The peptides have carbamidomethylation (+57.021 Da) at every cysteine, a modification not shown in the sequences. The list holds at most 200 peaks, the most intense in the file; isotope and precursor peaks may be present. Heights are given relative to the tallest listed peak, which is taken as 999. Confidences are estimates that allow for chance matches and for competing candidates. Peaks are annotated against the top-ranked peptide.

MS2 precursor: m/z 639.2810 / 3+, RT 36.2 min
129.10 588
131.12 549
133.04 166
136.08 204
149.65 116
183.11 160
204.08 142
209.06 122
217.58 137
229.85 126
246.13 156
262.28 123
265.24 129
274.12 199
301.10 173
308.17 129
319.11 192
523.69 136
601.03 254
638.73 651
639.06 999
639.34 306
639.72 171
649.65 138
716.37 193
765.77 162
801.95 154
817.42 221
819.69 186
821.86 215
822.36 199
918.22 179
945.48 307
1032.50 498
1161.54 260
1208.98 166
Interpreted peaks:
y5++: 308.17
y6 +T: 716.37
y7 +T: 817.42
y9 +GA: 945.48
y10 +S: 1032.50
y11 +E: 1161.54
y15++: 821.86
b2 +LC: 274.12
a2: 246.13
int. CAS-H2O: 301.10
int. CAS: 319.11
imm C(cam): 133.04
imm Y: 136.08
y15++ M+1: 822.36
Proposed peptide: LCASCYESGATTTRHTT [90%]
Modifications: only the fixed ones | Calculated mass: 1914.8200 Da | Error: +0.6 ppm | Matched intensity: 35% | Peptide ends: one end was not made by the enzyme | Order taken from the database: L1-C2, A3-Y6, G9-A10, T13-T17

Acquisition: The digestion used Asp-N. Tandem mass spectra were obtained on Orbitrap Exploris 480 by means of HCD fragmentation.